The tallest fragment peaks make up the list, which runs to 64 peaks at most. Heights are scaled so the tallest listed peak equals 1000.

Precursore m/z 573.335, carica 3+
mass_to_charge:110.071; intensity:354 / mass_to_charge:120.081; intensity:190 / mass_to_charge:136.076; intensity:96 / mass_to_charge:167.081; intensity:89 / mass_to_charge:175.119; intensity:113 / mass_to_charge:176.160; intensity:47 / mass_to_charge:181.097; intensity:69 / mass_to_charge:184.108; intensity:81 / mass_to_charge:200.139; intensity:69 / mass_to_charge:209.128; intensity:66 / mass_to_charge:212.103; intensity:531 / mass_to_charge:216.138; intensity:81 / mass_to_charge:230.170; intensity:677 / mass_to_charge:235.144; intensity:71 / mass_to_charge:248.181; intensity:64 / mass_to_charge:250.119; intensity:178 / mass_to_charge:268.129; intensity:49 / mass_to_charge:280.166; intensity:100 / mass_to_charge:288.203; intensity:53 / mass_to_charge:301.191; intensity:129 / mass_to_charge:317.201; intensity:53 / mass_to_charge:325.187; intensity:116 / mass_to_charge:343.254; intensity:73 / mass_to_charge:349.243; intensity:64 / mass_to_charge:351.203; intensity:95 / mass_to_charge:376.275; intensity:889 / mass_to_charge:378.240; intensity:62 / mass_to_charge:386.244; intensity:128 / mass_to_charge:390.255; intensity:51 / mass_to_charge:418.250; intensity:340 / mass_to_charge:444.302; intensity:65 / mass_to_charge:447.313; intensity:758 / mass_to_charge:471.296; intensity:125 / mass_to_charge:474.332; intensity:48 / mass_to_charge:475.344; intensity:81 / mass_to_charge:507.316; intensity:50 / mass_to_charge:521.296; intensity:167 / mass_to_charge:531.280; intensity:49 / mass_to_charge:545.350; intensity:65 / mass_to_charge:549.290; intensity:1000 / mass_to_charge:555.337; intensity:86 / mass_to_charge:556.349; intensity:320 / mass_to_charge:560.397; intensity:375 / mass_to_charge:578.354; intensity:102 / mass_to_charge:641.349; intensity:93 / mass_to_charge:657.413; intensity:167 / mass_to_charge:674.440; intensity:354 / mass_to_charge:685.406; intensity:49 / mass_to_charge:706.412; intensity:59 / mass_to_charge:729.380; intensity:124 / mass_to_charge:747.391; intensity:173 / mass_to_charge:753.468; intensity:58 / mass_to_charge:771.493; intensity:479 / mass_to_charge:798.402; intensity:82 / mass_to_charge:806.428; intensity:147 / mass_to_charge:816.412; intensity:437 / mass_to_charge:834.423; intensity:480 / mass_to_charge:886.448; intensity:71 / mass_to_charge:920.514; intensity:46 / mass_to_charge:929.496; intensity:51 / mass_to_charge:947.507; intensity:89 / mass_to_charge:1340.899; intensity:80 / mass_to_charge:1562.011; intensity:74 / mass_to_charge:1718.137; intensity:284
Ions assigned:
376.275  y1 +K[TMT6plex]
447.313  y2 +A
560.397  y3 +L
674.440  y4 +N
771.493  y5 +P
317.201  b1 +[TMT6plex]-S
418.250  b2 +T
549.290  b3 +M
747.391  b5 +PT
834.423  b6 +S
947.507  b7 +L
657.413  y4-17
531.280  b3-18
729.380  b5-18
816.412  b6-18
929.496  b7-18
390.255  a2
521.296  a3
806.428  a6
184.108  int(PN-28)
212.103  int(PN)
325.187  int(LPN)
230.170  cleaved tag
Likeliest peptide: [TMT6plex]-STMPTSLPNLAK[TMT6plex] - 99%
PTMs: a TMT 6/10/11-plex tag on the N-terminus and a TMT 6/10/11-plex tag on K12
Theoretical neutral mass: 1716.9850 Da
Bond coverage: 10 of 11
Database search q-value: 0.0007
Protein match: Neurogenic locus notch homolog protein 2 (NOTCH2, Q04721)
Residues the ladder does not order: P4-T5

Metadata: The sample was obtained from Homo sapiens. Conditions of this sample: material: esophageal biopsy; multiplexed: Barrett's esophagus, paired adjacent normal and non-Barrett's control biopsies. The sample was digested using trypsin. Data acquired on Q Exactive HF-X. Fragment m/z values are singly charged equivalents where a charge could be assigned, and as recorded otherwise.